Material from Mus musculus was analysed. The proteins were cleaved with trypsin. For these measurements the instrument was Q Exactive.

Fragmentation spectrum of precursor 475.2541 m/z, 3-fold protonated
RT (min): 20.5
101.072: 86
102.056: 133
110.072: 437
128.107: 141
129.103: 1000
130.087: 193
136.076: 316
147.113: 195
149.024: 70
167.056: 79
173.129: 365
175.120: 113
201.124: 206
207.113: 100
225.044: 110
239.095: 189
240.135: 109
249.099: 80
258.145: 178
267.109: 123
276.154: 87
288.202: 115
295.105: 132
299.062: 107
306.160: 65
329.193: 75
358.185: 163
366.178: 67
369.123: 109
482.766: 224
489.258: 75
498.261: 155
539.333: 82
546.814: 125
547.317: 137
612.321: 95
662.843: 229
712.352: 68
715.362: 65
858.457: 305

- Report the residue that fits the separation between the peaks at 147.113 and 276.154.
  The gap comes to 129.041. The residue that fits is glutamate (E), residue mass 129.043.

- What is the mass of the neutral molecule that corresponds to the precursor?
  1422.740 Da = 3 × (m/z − 1.00728).

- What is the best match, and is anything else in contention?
  VTVEHPDKLEEK
Estimated probability: 0.99
Alternative assignments: nothing close

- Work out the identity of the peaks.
  immonium E (102.056), immonium H (110.072), y1-18 (129.103), y1-17 (130.087), y1 (147.113), a2 (173.129), b2 (201.124), y2-18 (258.145), y2 (276.154), int VEH (366.178), y8-18^2 (489.258), y8^2 (498.261), y10^2 (612.321), y11^2 (662.843), int PDKLEE (712.352), y7 (858.457)

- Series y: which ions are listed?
  y1, y2, y7, y8, y10 and y11.

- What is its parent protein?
  Maltose/maltodextrin-binding periplasmic protein (malE, P0AEX9, Escherichia coli), residues 61 to 72.

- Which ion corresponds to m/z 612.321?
  m/z 612.321: y10^2, the last 10 residues (VEHPDKLEEK), charge 2+.